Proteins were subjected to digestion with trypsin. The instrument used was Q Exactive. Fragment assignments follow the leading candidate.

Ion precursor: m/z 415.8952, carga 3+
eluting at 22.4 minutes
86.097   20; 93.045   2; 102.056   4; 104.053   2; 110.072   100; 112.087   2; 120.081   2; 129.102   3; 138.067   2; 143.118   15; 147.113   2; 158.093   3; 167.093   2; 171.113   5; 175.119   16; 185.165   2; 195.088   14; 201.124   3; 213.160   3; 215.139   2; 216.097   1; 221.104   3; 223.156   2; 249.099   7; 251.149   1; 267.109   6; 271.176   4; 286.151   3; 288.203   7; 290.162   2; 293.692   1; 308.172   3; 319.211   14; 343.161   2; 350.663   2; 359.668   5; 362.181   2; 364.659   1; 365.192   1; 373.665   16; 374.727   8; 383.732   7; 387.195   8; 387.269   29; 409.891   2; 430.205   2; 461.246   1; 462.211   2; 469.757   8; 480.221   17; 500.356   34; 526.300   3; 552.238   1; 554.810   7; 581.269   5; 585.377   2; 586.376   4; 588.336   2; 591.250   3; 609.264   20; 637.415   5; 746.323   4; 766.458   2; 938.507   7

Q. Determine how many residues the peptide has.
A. 11 amino acid residues.

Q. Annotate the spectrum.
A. {"L/I immonium": 86.097, "E immonium": 102.056, "H immonium": 110.072, "R-NH3 immonium": 112.087, "int. GI-CO": 143.118, "y(1)-NH3": 158.093, "a(2)": 167.093, "int. GI": 171.113, "y(1)": 175.119, "int. IV-CO": 185.165, "b(2)": 195.088, "int. IV": 213.160, "int. HI-CO": 223.156, "int. EH-H2O": 249.099, "int. HI": 251.149, "int. EH": 267.109, "y(2)-NH3": 271.176, "y(2)": 288.203, "b(3)-H2O": 290.162, "b(3)": 308.172, "y(5)++": 319.211, "int. GIGD": 343.161, "b(7)-H2O++": 364.659, "b(4)": 365.192, "b(7)++": 373.665, "y(6)-H2O++": 374.727, "y(6)++": 383.732, "y(3)": 387.269, "p-H2O+++": 409.891, "b(8)++": 430.205, "y(8)-NH3++": 461.246, "b(5)-H2O": 462.211, "y(8)++": 469.757, "b(5)": 480.221, "y(4)": 500.356, "y(9)++": 526.300, "y(10)++": 554.810, "a(6)": 581.269, "b(6)-H2O": 591.250, "b(6)": 609.264, "y(5)": 637.415, "b(7)": 746.323, "y(6)": 766.458, "y(8)": 938.507}

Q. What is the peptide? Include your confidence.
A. HGIGDEHIVLR, 0.99

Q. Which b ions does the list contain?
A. b2, b3, b4, b5, b6, b7 and b8.